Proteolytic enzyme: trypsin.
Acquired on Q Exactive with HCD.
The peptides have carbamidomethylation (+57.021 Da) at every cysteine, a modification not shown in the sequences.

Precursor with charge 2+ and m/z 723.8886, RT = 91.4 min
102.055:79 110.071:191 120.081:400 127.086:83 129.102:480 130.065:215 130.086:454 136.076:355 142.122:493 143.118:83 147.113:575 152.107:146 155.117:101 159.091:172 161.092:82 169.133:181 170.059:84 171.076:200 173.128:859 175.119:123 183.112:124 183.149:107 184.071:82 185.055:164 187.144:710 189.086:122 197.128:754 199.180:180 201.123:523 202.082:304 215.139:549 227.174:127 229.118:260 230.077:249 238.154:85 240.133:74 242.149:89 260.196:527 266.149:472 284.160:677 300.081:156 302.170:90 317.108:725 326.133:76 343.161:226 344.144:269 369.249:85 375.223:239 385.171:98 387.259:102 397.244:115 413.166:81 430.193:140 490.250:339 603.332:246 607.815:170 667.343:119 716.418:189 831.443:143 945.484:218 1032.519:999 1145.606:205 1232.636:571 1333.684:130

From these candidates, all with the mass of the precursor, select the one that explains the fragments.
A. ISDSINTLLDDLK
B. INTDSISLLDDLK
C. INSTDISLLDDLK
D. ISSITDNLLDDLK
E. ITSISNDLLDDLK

Answer: E (ITSISNDLLDDLK). Matched fragment ions of the b and y series: 9 for A, 8 for B, 8 for C, 10 for D and 15 for E.

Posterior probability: 99%
Peaks accounted for:
1032.519	y(9)
173.128	int. SI-CO
197.128	b(2)-H2O
317.108	int. SND
187.144	a(2)
284.160	b(3)-H2O
147.113	y(1)
1232.636	y(11)
215.139	b(2)
260.196	y(2)
201.123	int. SI
129.102	y(1)-H2O
130.086	y(1)-NH3
490.250	y(4)
202.082	int. SN
344.144	int. LDD
229.118	int. DL
230.077	int. ND
603.332	y(5)
375.223	y(3)
343.161	int. NDL
945.484	y(8)
1145.606	y(10)
171.076	int. TS-H2O
716.418	y(6)
199.180	int. LL-CO
607.815	y(11)-H2O++
831.443	y(7)
430.193	int. ISND
1333.684	y(12)
227.174	int. LL
183.112	int. SI-H2O
189.086	int. TS
667.343	y(12)++
397.244	b(4)-H2O
302.170	b(3)
161.092	int. TS-CO
184.071	int. SN-H2O